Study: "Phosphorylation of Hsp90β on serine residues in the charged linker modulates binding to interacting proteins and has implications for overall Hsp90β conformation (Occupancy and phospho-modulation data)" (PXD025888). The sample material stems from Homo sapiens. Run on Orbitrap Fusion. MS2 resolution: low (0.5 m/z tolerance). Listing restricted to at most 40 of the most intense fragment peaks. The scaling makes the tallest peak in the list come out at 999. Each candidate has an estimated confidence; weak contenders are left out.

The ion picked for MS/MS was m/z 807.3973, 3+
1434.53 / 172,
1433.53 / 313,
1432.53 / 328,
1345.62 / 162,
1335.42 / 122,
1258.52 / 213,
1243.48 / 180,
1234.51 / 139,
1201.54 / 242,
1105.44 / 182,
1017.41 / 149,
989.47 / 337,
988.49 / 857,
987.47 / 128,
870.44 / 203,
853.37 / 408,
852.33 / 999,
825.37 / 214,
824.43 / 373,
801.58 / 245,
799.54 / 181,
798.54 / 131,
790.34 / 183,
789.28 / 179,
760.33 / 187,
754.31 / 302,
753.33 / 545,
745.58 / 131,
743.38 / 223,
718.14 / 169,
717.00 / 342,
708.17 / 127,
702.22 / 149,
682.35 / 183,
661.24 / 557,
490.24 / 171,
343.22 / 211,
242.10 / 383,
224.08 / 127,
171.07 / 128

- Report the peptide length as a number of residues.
  Its length is 21 residues.

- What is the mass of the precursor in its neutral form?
  Multiplying (m/z − 1.00728) by 3 gives a neutral mass of 2419.170 Da.

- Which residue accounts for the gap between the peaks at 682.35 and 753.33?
  The match is alanine (A): gap 70.98, residue mass 71.04.

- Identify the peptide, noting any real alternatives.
  ADR(+10.01)ETVAVK(+8.01)PTENNEEEFTSK(+8.01)
Probability: 99%
Not ruled out: none in contention

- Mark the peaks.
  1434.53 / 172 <unknown>,
1433.53 / 313 <y12 iso1>,
1432.53 / 328 <y12>,
1345.62 / 162 <unknown>,
1335.42 / 122 <y11>,
1258.52 / 213 <unknown>,
1243.48 / 180 <unknown>,
1234.51 / 139 <y10>,
1201.54 / 242 <unknown>,
1105.44 / 182 <y9>,
1017.41 / 149 <unknown>,
989.47 / 337 <b9 iso1>,
988.49 / 857 <b9>,
987.47 / 128 <unknown>,
870.44 / 203 <unknown>,
853.37 / 408 <b8 iso1>,
852.33 / 999 <b8>,
825.37 / 214 <unknown>,
824.43 / 373 <a8>,
801.58 / 245 <prec-H2O 3+>,
799.54 / 181 <unknown>,
798.54 / 131 <unknown>,
790.34 / 183 <unknown>,
789.28 / 179 <unknown>,
760.33 / 187 <unknown>,
754.31 / 302 <b7 iso1>,
753.33 / 545 <b7>,
745.58 / 131 <y19 3+>,
743.38 / 223 <unknown>,
718.14 / 169 <unknown>,
717.00 / 342 <y12 2+>,
708.17 / 127 <unknown>,
702.22 / 149 <unknown>,
682.35 / 183 <b6>,
661.24 / 557 <unknown>,
490.24 / 171 <y4>,
343.22 / 211 <y3>,
242.10 / 383 <y2>,
224.08 / 127 <y2-H2O>,
171.07 / 128 <unknown>

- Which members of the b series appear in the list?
  b6, b7, b8 and b9.

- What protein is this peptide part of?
  Eukaryotic translation initiation factor 5B (EIF5B, O60841), residues 74 to 94.

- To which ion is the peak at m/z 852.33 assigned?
  Ion b8 is the peak at m/z 852.33: the first 8 residues (ADRETVAV), charge 1+.

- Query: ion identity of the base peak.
  The ion b8 accounts for m/z 852.33: the first 8 residues (ADRETVAV), charge 1+.